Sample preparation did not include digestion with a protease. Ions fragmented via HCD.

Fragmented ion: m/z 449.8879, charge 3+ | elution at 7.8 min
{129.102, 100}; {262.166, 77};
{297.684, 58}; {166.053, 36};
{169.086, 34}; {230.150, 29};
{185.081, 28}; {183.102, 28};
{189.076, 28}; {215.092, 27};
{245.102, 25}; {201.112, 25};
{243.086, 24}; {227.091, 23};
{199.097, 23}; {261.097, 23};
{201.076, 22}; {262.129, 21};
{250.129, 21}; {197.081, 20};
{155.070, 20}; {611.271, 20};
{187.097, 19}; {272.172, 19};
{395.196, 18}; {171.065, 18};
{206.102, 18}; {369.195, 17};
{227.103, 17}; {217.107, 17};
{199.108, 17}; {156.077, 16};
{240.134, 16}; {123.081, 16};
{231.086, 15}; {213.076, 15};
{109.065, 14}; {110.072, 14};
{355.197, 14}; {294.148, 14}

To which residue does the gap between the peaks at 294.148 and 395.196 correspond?
A residue mass of 101.048, that of threonine (T), matches the observed gap of 101.048.

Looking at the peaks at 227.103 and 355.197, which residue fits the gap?
Subtraction gives 128.094, which matches the residue mass of lysine (K) (128.095).

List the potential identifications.
PEKPVADSETKM(ox) (99%)

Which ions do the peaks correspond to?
{"y1": 166.05, "y2-CH4SO": 230.15, "y5": 611.27, "y3": 395.20, "b7²⁺": 369.20, "b2": 227.10, "a2": 199.11, "b3": 355.20, "y2": 294.15}